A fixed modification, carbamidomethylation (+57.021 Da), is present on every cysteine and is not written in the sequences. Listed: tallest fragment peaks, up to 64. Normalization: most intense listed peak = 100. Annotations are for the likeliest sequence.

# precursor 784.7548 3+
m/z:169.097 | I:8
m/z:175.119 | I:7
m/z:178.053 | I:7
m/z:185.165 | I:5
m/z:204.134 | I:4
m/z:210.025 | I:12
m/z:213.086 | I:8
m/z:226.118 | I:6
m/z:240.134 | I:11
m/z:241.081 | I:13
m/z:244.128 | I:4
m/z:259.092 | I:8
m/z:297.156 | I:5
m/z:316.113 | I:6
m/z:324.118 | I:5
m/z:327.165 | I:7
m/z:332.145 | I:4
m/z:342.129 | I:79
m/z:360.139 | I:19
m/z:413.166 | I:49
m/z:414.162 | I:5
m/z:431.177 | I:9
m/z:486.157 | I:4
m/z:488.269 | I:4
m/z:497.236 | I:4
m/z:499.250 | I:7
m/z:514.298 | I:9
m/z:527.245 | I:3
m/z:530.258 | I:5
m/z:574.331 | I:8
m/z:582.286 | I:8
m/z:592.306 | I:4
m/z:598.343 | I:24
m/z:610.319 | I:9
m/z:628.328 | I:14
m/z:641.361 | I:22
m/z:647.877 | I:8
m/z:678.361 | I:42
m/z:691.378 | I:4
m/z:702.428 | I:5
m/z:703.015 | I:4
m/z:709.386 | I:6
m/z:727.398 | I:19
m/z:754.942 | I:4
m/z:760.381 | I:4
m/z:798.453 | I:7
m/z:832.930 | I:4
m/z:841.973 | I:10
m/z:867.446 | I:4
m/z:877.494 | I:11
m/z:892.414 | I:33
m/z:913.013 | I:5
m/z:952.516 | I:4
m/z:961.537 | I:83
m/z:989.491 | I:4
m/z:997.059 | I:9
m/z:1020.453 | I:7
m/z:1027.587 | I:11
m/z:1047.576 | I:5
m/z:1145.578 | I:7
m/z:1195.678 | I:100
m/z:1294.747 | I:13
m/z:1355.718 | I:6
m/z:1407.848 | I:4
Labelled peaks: 169.097 int(AP); 175.119 y1; 240.134 int(APA); 241.081 b2-H2O; 259.092 b2; 327.165 int(PAAS); 332.145 a3; 342.129 b3-H2O; 360.139 b3; 413.166 b4-H2O; 414.162 b4-H2O iso1; 431.177 b4; 514.298 y9^2; 574.331 y5; 598.343 y11^2; 647.877 y12^2; 702.428 y6; 754.942 y14^2; 798.453 y15^2; 841.973 y16^2; 877.494 y17^2; 913.013 y18^2; 961.537 y19^2; 997.059 y20^2; 1027.587 y9; 1047.576 y21^2; 1195.678 y11; 1294.747 y12
Proposed sequence: (+42.01)-SETAPAASSTLVPAPVEKPSSKR
P(correct): 99%
Molecular formula: C101H170N28O36
From protein: Histone H1t (H1-6, Q07133)
Location: 2-24
Species: Mus musculus
Measured neutral mass: 2351.243 Da

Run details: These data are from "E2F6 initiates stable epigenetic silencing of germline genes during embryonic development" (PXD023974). The sample was obtained from Mus musculus. Sample details: strain: E14TG2a embryonic stem cells; material: nuclear extract; genotype: control (no tagged E2F6); treatment: anti-HA immunoprecipitation. Instrument of acquisition: Q Exactive Plus.